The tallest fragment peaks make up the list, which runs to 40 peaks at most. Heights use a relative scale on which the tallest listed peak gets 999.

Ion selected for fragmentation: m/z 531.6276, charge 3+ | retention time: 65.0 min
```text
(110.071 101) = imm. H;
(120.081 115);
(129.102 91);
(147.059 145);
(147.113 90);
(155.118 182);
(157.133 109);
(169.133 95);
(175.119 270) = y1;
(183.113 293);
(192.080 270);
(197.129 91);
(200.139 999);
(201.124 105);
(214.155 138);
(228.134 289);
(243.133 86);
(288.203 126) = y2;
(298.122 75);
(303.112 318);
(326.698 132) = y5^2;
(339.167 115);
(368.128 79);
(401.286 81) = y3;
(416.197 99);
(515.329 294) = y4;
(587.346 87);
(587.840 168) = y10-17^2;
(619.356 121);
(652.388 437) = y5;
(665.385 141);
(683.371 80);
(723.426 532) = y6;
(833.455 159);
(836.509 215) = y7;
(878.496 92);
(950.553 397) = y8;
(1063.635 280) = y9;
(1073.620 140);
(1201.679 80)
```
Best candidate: (carb)-NLMQLNLAHNILR - firm, 99%
Chemical formula: C68H117N23O19S
Precursor error: -0.4 ppm
Source protein: Prolargin (PRELP, P51888)
Organism: Homo sapiens
Residues the ladder does not order: N1-Q4

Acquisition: Organism(s): Homo sapiens. The sample: clinical group: histologically normal; time: adult; material: rectum; extract: SDS-PAGE gel protein fractionation; method: gel fractionation, LTQ Orbitrap Elite; fraction: 13. Protease used: trypsin. These are HCD spectra.